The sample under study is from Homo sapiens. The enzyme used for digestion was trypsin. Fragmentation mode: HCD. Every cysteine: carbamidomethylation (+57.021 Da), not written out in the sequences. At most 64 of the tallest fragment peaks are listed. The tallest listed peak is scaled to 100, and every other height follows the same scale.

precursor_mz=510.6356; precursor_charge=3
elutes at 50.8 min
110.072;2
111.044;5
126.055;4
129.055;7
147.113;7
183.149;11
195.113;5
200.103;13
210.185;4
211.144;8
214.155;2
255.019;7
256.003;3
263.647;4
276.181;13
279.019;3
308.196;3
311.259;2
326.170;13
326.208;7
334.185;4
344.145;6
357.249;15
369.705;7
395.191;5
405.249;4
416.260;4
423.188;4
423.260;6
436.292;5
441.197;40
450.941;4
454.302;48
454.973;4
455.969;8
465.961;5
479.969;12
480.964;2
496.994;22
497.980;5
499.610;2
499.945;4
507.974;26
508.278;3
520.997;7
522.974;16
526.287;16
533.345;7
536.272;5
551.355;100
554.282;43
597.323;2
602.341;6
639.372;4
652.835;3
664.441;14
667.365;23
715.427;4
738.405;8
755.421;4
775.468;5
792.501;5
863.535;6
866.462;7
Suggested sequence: PLDDIIAQLPPPIK 0.99
PTMs: none | Mass error: -1.0 ppm | Bond coverage: 11 of 13 | Protein: U3 small nucleolar RNA-associated protein 4 homolog (UTP4, Q969X6) | Organism: Homo sapiens | Neutral mass: 1528.885 Da | Order not shown by the fragments: P1-L2, P12-I13
Matched peaks: {"551.355": "y5", "454.302": "y4", "554.282": "b5", "441.197": "b4", "667.365": "b6", "526.287": "a5", "357.249": "y3", "664.441": "y6", "276.181": "y5²⁺", "326.170": "b3", "200.103": "AQ internal", "183.149": "a2", "211.144": "b2", "738.405": "b7", "866.462": "b8", "147.113": "y1", "863.535": "y8", "344.145": "LDD internal", "792.501": "y7", "536.272": "b5-H2O", "195.113": "PP internal", "775.468": "y7-NH3", "436.292": "y4-H2O", "639.372": "a6", "405.249": "LPPP internal", "423.188": "b4-H2O", "308.196": "LPP internal"}